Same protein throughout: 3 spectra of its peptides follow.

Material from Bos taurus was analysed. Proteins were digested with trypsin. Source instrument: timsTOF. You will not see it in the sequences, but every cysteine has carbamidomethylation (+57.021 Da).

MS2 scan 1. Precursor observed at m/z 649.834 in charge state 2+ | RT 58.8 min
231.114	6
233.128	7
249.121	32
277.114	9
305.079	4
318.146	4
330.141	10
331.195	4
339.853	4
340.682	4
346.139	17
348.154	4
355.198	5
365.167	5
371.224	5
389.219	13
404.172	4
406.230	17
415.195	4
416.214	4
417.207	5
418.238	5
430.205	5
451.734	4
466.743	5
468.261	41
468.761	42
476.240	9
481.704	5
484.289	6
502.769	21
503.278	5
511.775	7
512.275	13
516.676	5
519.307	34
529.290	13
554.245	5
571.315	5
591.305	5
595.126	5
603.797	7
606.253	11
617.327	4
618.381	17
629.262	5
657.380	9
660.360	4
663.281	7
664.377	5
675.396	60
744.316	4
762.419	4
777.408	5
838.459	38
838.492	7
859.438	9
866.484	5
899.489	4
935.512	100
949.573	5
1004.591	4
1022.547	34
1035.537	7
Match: EFSPYGVITSAK
Match confidence: 0.99
Other candidates: none
What each peak is: 935.512 y9, 675.396 y7, 468.761 y9++ M+1, 468.261 y9++, 838.459 y8, 1022.547 y10, 519.307 y5, 249.121 a2, 502.769 y10-H2O++, 618.381 y6, 406.230 y4, 346.139 b3-H2O, 606.253 b5-H2O, 330.141 internal SPY-H2O, 277.114 b2, 657.380 y7-H2O, 663.281 b6-H2O, 511.775 y10++, 417.207 internal PYGV, 371.224 internal GVIT, 348.154 internal SPY

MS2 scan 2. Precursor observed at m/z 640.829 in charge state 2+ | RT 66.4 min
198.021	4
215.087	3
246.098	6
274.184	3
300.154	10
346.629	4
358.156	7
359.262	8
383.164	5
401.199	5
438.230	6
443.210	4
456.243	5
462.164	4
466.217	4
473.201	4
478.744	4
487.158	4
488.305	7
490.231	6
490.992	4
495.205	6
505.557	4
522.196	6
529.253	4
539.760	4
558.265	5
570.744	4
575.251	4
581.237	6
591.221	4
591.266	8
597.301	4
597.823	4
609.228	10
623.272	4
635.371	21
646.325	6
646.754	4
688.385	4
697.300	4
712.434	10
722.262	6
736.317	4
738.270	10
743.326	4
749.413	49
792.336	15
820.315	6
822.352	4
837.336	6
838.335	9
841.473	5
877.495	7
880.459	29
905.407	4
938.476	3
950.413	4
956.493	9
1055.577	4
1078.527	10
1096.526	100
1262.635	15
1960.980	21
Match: ALDTMNFEVIK
Match confidence: 0.99
Other candidates: none
What each peak is: 1096.526 y9, 749.413 y6, 880.459 y7, 635.371 y5, 300.154 b3, 359.262 y3, 488.305 y4, 522.196 internal MNFE, 401.199 b4, 539.760 y9-H2O++, 462.164 internal DTMN

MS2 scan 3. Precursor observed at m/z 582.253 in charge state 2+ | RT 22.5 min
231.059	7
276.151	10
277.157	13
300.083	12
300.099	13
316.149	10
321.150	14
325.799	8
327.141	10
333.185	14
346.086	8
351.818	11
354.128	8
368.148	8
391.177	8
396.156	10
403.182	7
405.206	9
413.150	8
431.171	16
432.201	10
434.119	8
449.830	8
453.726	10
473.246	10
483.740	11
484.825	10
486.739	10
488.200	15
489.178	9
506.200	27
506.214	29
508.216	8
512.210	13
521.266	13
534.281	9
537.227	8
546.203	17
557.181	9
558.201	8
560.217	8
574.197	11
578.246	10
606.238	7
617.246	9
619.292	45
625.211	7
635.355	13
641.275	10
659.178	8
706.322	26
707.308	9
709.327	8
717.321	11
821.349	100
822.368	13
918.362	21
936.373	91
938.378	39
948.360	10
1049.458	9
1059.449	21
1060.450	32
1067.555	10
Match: NLDDSIDDEK
Match confidence: 0.99
Other candidates: none
What each peak is: 821.349 y7, 936.373 y8, 619.292 y5, 506.214 y4, 706.322 y6, 918.362 y8-H2O, 488.200 y4-H2O, 316.149 internal DSI, 276.151 y2, 641.275 b6-NH3, 1049.458 y9, 489.178 y4-NH3, 391.177 y3

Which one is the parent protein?
Polyadenylate-binding protein (PABPC1L, E1BNB4).

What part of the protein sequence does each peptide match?
ALDTMNFEVIK (68-78), NLDDSIDDEK (300-309), EFSPYGVITSAK (313-324).

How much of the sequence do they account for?
Coverage: 33 of 618 residues, 5%.